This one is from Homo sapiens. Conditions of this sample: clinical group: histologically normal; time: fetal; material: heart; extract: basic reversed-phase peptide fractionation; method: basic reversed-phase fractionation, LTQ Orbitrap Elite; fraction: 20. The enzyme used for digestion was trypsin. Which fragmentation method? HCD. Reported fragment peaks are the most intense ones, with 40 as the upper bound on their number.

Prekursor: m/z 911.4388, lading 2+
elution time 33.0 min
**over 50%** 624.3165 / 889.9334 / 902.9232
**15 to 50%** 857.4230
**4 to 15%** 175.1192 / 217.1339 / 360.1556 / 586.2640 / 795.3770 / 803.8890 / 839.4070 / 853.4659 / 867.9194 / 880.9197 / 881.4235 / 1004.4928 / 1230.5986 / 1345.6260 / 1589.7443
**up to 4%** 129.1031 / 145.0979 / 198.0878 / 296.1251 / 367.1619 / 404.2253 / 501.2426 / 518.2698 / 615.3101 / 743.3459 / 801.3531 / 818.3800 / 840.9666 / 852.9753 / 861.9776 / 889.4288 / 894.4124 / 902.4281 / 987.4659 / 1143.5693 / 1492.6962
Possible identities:
1. [Carbamyl]-TAPFDSRFPNQNQTR - 99%
Monoisotopic mass: 1820.8554 Da | Precursor error: +4.2 ppm | Intensity explained: 64% | Bond coverage: 8 of 14 | Protein: Cytochrome c oxidase subunit 6B1 (COX6B1, P14854) | Position in protein: 14-28 | Taxon: Homo sapiens | Order not shown by the fragments: P3-D5, S6-R7, P9-Q11, Q13-T14
Explained peaks: 175.1192 [y1], 404.2253 [y3], 518.2698 [y4], 857.4230 [y7], 1004.4928 [y8], 624.3165 [y10^2], 803.8890 [y13^2], 839.4070 [y14^2], 818.3800 [b7], 501.2426 [y4-NH3], 743.3459 [y6-NH3], 987.4659 [y8-NH3], 1143.5693 [y9-NH3], 1230.5986 [y10-NH3], 615.3101 [y10-H2O^2], 1345.6260 [y11-NH3], 1492.6962 [y12-NH3], 1589.7443 [y13-NH3], 795.3770 [y13-NH3^2], 198.0878 [b2-H2O], 801.3531 [b7-NH3], 902.4281 [precursor-H2O^2], 902.9232 [precursor-NH3^2], 360.1556 [internal PFD]